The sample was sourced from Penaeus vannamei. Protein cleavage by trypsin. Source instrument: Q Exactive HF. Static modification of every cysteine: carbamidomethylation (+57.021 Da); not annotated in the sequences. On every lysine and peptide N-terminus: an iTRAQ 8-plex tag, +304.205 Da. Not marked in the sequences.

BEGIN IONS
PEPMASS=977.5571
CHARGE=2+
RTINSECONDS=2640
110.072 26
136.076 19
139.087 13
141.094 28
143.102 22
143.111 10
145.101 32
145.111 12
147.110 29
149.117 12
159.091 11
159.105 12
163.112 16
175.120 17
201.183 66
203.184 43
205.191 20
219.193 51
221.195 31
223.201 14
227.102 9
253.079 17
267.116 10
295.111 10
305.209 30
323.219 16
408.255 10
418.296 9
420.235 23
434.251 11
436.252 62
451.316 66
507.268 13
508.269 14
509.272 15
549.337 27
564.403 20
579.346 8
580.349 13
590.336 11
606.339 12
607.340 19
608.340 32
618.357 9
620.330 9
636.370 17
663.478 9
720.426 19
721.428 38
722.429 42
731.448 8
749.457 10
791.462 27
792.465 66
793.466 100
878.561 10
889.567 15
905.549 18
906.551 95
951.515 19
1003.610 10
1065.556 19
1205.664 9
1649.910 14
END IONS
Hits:
  MISISDNPEVLK, very high
Modifications: only the fixed ones; Theoretical neutral mass: 1953.1066 Da; Precursor error: -3.6 ppm; Explained intensity: 21%; Source protein: Putative myosin-IB isoform X3 (C7M84_009615, A0A423T6H6); Protein positions: 156-167; Measured neutral mass: 1953.100 Da
Assignments: 408.26 -> a1+, 436.25 -> b1+, 451.32 -> y1+, 549.34 -> b2+, 564.40 -> y2+, 618.36 -> b3-H2O+, 636.37 -> b3+, 663.48 -> y3+, 731.45 -> b4-H2O+, 749.46 -> b4+, 889.57 -> y5+, 951.52 -> b6+, 1003.61 -> y6+, 1065.56 -> b7+, 1205.66 -> y8+